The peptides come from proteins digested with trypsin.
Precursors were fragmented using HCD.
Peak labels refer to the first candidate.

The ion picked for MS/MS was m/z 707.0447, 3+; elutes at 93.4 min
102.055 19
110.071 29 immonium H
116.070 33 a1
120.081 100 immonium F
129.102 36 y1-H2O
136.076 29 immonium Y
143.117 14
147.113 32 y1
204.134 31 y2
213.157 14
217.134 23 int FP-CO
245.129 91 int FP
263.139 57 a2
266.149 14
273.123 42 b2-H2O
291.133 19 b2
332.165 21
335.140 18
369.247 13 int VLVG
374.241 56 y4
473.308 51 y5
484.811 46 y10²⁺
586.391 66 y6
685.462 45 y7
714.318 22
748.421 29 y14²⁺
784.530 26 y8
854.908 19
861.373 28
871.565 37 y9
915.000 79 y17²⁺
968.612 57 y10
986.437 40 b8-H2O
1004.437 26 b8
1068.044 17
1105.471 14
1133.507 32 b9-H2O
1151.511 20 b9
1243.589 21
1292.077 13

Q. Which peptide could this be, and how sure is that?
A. [Acetyl]-TFYGLHQDFPSVVLVGLGK
Match probability: 99%
Not ruled out: nothing close

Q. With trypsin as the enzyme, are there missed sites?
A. Missed sites: 0.

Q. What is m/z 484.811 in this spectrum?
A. Peak m/z 484.811 -> y10²⁺: the last 10 residues (PSVVLVGLGK), charge 2+.